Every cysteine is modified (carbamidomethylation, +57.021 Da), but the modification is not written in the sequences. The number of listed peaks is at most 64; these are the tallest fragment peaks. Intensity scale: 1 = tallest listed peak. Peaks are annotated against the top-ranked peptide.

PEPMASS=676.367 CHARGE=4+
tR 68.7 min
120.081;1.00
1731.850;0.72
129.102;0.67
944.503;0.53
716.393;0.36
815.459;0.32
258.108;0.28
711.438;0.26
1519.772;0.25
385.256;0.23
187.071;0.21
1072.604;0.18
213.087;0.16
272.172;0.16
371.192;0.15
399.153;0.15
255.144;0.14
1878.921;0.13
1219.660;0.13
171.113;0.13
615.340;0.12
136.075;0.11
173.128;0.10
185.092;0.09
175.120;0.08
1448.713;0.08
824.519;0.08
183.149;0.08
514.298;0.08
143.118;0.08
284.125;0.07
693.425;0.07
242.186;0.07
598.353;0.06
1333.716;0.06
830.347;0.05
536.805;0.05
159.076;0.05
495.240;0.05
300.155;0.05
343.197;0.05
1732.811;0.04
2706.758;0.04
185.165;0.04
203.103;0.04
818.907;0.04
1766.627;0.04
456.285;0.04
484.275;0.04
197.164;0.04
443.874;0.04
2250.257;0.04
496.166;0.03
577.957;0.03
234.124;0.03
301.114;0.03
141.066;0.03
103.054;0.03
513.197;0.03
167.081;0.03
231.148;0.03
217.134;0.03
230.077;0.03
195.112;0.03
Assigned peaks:
y1 +R: 175.12
y2 +P: 272.17
y3 +L: 385.26
y4 +E: 514.30
y5 +T: 615.34
y6 +T: 716.39
y7 +V: 815.46
y8 +E: 944.50
y9 +K: 1072.60
y9++: 536.81
y10 +F: 1219.66
y11 +N: 1333.72
y13 +AD: 1519.77
y15 +PD: 1731.85
y15+++: 577.96
y16 +F: 1878.92
b2 +IG: 171.11
b3 +E: 300.16
b4 +A: 371.19
b5 +L: 484.28
b7 +KV: 711.44
b8 +I: 824.52
y2-NH3: 255.14
b7-H2O: 693.43
a2: 143.12
a4: 343.20
GE-CO internal: 159.08
PD-CO internal: 185.09
GE internal: 187.07
TT internal: 203.10
PD internal: 213.09
DN internal: 230.08
LK internal: 242.19
GEA internal: 258.11
PDA internal: 284.13
ADN internal: 301.11
PDAD internal: 399.15
PDADN internal: 513.20
imm. F: 120.08
Possible peptides: {"IGEALKVIFPDADNFKEVTTELPR": "99%"}
Modifications: none
Theoretical neutral mass: 2701.4327 Da
Explained intensity: 79%
Cleavages seen: 19 of 23
Protein match: Electron transport complex, RnfABCDGE type, G subunit (rnfG, A0A0B7GRV7)
Precursor neutral mass: 2701.439 Da

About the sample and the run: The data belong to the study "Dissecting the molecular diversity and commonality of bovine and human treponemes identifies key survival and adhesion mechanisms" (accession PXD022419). Enzyme used for proteolysis: trypsin. These spectra were measured on Q Exactive.